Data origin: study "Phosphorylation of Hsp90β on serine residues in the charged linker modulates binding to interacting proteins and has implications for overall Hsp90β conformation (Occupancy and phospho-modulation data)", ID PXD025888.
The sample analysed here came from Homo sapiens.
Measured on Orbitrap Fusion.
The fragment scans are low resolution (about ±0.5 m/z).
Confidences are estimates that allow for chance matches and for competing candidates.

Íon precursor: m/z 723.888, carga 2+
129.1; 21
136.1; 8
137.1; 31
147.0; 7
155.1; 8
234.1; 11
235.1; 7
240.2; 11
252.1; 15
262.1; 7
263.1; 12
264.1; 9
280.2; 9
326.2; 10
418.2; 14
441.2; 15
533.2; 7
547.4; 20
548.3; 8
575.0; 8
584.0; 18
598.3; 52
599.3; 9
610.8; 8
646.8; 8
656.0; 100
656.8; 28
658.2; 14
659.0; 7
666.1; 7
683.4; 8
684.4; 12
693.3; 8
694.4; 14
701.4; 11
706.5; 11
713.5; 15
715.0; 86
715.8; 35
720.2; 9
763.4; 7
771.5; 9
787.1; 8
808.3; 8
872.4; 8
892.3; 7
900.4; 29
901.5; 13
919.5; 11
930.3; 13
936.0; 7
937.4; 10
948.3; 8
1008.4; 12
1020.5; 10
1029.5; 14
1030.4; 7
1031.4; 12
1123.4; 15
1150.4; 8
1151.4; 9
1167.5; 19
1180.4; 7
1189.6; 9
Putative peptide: IR(+10)FQESEER(+10)PK(+8), probability 99%
PTMs: a heavy SILAC label on R2, a heavy SILAC label on R9 and a heavy SILAC label on K11; Formula: C43[13C]18H99N9[15N]10O20; Calculated mass: 1445.7621 Da; Cleavages seen: 8 of 10; Protein match: Heat shock 70 kDa protein 4 (HSPA4, P34932); Position in protein: 687-697; Organism: Homo sapiens; Observed mass: 1445.761 Da; Order not fixed by the main ion series: I1-R2, S6-E7
Labelled peaks:
129.1; 21 = ?
136.1; 8 = ?
137.1; 31 = y1-H2O
147.0; 7 = ?
155.1; 8 = y1
234.1; 11 = y2-H2O
235.1; 7 = ?
240.2; 11 = ?
252.1; 15 = y2
262.1; 7 = b2-H2O
263.1; 12 = b2-NH3
264.1; 9 = ?
280.2; 9 = b2
326.2; 10 = ?
418.2; 14 = y3
441.2; 15 = ?
533.2; 7 = ?
547.4; 20 = y4
548.3; 8 = y4 M+1
575.0; 8 = ?
584.0; 18 = ?
598.3; 52 = b9^2
599.3; 9 = ?
610.8; 8 = ?
646.8; 8 = b10^2
656.0; 100 = ?
656.8; 28 = ?
658.2; 14 = ?
659.0; 7 = ?
666.1; 7 = ?
683.4; 8 = ?
684.4; 12 = b5
693.3; 8 = ?
694.4; 14 = ?
701.4; 11 = ?
706.5; 11 = ?
713.5; 15 = ?
715.0; 86 = parent-H2O^2
715.8; 35 = ?
720.2; 9 = ?
763.4; 7 = y6
771.5; 9 = ?
787.1; 8 = ?
808.3; 8 = ?
872.4; 8 = ?
892.3; 7 = y7
900.4; 29 = b7
901.5; 13 = b7 M+1
919.5; 11 = ?
930.3; 13 = ?
936.0; 7 = ?
937.4; 10 = ?
948.3; 8 = ?
1008.4; 12 = ?
1020.5; 10 = y8
1029.5; 14 = b8
1030.4; 7 = b8 M+1
1031.4; 12 = ?
1123.4; 15 = ?
1150.4; 8 = ?
1151.4; 9 = ?
1167.5; 19 = y9
1180.4; 7 = ?
1189.6; 9 = ?